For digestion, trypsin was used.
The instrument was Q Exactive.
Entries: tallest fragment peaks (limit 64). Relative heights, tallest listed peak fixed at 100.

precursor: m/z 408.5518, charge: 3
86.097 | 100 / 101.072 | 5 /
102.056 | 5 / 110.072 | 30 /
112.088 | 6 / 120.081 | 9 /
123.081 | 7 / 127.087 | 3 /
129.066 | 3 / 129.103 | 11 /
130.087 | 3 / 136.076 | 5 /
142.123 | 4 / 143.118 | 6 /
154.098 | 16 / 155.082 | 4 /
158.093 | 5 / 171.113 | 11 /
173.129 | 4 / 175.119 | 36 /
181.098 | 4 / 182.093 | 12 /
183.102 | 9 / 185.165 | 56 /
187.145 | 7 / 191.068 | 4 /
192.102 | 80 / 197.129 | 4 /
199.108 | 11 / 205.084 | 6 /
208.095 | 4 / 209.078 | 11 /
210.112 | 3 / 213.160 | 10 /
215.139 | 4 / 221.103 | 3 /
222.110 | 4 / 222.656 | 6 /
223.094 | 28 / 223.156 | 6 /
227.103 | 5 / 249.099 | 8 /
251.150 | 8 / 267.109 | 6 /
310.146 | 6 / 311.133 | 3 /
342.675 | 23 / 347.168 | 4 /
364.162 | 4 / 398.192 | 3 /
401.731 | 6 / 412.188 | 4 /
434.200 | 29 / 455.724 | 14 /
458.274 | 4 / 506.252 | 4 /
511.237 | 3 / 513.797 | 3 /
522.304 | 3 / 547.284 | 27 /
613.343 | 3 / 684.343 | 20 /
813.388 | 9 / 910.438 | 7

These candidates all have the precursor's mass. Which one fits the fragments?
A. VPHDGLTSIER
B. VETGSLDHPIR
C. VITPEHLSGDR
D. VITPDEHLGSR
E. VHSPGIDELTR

C, i.e. VITPEHLSGDR. Matched b and y ions: 2 for A, 1 for B, 11 for C, 6 for D and 1 for E.

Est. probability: 0.99
Ion assignments: 86.097 Imm-L/I | 102.056 Imm-E | 110.072 Imm-H | 112.088 Imm-R-NH3 | 158.093 y1-NH3 | 171.113 int. TP-CO | 175.119 y1 | 181.098 int. TP-H2O | 185.165 a2 | 187.145 int. IT-CO | 197.129 int. IT-H2O | 199.108 int. TP | 213.160 b2 | 215.139 int. IT | 223.156 int. HL-CO | 227.103 int. PE | 249.099 int. EH-H2O | 251.150 int. HL | 267.109 int. EH | 342.675 y6++ | 347.168 y3 | 364.162 int. PEH | 398.192 y7-H2O++ | 434.200 y4 | 455.724 y8++ | 506.252 y9++ | 547.284 y5 | 684.343 y6 | 813.388 y7 | 910.438 y8